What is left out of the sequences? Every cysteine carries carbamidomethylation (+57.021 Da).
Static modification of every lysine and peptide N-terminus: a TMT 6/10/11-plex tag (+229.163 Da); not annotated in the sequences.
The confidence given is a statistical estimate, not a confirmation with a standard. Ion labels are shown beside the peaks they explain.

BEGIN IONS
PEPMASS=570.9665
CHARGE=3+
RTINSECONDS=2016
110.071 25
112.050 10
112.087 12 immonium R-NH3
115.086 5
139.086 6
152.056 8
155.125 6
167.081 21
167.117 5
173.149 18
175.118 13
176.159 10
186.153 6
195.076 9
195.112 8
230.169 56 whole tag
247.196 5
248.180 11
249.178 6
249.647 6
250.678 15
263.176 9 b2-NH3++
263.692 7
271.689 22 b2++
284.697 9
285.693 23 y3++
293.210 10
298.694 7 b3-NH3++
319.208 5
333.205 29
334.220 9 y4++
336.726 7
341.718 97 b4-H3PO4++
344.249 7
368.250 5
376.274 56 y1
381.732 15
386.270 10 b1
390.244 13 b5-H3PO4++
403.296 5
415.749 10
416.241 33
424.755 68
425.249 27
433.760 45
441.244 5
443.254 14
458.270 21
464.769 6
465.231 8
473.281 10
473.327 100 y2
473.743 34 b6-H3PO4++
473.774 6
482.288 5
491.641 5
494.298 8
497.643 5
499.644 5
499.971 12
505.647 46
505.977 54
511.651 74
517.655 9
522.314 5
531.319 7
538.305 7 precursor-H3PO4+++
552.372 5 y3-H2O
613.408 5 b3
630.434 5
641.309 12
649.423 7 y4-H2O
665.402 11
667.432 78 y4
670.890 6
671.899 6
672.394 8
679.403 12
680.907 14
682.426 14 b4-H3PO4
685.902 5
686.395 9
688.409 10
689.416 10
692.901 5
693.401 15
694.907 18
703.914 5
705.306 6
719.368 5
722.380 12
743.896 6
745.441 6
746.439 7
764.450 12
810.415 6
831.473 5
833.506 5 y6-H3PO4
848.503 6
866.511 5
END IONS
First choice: RRAS(+79.97)PS(+79.97)PPPK (confidence 0.99)
Mods: phosphorylation on S4 and phosphorylation on S6
Precursor mass error: -0.5 ppm
Bond coverage: 7 of 9
Species: Homo sapiens
Observed mass: 1709.878 Da
Order not shown by the fragments: S4-S6

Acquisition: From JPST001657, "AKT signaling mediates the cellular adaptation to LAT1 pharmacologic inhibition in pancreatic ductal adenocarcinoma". organism=Homo sapiens. The enzyme used for digestion was trypsin. Acquired on Q Exactive.